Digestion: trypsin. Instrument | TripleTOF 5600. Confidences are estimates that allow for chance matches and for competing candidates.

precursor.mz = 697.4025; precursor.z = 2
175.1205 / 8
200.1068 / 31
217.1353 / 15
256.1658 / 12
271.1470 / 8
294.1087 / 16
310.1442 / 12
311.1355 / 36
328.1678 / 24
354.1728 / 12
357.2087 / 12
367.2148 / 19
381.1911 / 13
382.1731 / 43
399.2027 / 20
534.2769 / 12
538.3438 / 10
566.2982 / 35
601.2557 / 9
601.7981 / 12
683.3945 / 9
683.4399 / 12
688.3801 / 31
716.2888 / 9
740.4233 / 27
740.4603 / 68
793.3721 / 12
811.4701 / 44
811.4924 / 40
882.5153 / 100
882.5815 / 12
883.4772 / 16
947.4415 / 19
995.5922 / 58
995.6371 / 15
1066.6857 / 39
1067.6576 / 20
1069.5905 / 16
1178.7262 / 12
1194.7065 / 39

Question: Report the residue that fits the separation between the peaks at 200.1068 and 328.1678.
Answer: It works out to 128.0610, which fits glutamine (Q) (residue mass 128.0586).

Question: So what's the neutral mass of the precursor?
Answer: 1392.790 Da [(m/z − 1.00728) × 2].

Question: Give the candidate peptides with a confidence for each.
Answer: {"QAQALAAGPLVQAR": "99%"}

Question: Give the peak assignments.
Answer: y1 = 175.1205, b2 = 200.1068, int. ALA = 256.1658, int. AQA = 271.1470, b3-H2O = 310.1442, b3-NH3 = 311.1355, b3 = 328.1678, b4-H2O = 381.1911, b4-NH3 = 382.1731, b4 = 399.2027, b6-NH3 = 566.2982, y6 = 683.4399, prec-H2O++ = 688.3801, y7 = 740.4233, y8 = 811.4701, y9 = 882.5153, y10 = 995.5922, y11 = 1066.6857, y12 = 1194.7065

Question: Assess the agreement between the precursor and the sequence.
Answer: The calculated m/z is 697.3991, so the error is +4.8 ppm.